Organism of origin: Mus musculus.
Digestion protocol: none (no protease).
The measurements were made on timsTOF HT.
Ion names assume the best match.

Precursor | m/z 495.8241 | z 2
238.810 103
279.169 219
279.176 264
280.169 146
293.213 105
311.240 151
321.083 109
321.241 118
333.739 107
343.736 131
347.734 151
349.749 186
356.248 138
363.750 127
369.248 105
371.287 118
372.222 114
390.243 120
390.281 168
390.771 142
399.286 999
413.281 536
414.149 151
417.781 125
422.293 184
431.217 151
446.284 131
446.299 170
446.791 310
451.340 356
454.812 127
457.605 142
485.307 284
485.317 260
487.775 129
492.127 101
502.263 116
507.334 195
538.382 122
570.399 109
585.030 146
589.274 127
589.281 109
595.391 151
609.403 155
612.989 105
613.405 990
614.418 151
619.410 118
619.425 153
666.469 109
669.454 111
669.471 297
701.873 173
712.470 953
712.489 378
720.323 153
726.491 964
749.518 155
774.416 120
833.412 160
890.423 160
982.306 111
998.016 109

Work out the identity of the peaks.
279.169  y2
619.425  y5
417.781  y7++
446.284  y8++
372.222  b4
485.307  b5
613.405  b6
712.470  b7
413.281  b8++
595.391  b6-H2O
347.734  b7-H2O++

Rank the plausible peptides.
VGSKLKVIF
Confidence: very strong

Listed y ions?
y2, y5, y7 and y8.

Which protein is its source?
Glycogen phosphorylase, liver form (Pygl, Q9ET01), residues 637 to 645.